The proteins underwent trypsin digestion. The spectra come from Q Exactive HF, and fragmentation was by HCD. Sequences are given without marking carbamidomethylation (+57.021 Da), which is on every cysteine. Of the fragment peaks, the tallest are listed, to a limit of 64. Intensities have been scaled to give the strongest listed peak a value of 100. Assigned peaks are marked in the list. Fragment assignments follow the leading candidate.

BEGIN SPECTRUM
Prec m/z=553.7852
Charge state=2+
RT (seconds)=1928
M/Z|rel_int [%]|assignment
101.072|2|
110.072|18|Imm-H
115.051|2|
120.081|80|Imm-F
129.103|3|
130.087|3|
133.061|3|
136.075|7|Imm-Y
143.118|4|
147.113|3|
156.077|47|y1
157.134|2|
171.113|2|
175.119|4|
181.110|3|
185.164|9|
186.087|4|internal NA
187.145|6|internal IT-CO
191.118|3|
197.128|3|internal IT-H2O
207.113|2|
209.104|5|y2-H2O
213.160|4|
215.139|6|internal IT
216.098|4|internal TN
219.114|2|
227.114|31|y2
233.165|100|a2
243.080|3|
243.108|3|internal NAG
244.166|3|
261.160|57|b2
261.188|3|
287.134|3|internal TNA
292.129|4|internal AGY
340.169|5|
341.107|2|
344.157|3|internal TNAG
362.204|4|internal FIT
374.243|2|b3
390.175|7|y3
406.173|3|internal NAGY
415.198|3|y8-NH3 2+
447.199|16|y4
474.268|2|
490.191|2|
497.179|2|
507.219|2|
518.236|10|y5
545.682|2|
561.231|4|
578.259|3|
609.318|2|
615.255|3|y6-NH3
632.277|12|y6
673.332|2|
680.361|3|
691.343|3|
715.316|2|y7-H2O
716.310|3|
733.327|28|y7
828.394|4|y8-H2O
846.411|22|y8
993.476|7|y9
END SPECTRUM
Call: IFITNAGYAH
ID confidence: confident, 99%
Lower-ranked matches: none in contention
Mods: none
Monoisotopic mass: 1105.5556 Da
Cleavages seen: 9 of 9
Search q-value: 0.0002
Order not fixed by the main ion series: none